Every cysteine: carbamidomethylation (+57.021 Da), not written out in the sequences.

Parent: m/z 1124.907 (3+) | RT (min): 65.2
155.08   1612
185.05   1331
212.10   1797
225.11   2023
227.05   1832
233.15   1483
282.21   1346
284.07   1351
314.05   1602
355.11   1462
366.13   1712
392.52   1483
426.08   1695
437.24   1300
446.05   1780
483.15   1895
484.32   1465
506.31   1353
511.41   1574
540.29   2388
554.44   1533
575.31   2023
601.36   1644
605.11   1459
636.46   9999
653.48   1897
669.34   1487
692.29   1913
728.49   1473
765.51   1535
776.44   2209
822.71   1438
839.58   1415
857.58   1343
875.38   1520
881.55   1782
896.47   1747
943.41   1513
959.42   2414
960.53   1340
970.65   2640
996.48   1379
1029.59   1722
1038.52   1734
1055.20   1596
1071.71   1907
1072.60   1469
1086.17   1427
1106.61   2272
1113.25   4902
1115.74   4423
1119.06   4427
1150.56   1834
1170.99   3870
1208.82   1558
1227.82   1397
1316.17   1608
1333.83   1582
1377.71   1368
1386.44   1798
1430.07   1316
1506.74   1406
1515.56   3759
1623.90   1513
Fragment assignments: y1+ +K[+8.0142] (155.08), y5+ (511.41), y9+ (959.42), y11+ +K[+8.0142]L (1208.82), y11++ (605.11), y19++ (1029.59), y20++ +I (1086.17), y22++ +GL (1170.99), y27++ (1430.07), y29++ +GN (1515.56), b6+ (601.36), y4-NH3+ (437.24), b2-H2O+ (212.10), b15-NH3+ or y29-H2O++ (1506.74), p-H2O+++ (1119.06), y9+ iso1 (960.53)
Putative IDs:
- QTIGNSCGTIGLIHAVANNQDK[+8.0142]LGFEDGSVLK[+8.0142] (fairly high)
Molecular formula: C131[13C]12H234N38[15N]4O49S | Calculated mass: 3371.7115 Da | Intensity explained: 26% | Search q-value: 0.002 | Observed mass: 3371.699 Da | Residues the ladder does not order: Q1-I3, G4-N5, C7-I10, G11-L12, H14-D21, K22-L23, G24-D27, G28-L31

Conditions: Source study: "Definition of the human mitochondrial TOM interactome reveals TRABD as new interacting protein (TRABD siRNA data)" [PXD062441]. organism=Homo sapiens. Experimental condition: strain: HEK293 Flp-In T-REx; material: whole cell lysate; medium: SILAC DMEM high glucose with 10% dialyzed FBS; time: 72 h after siRNA transfection; silac mix: TRABD siRNA versus non-targeting siRNA. For digestion, trypsin was used. Acquired on Orbitrap Ascend with HCD. Fragment masses are of low resolution, good to about 0.5 m/z.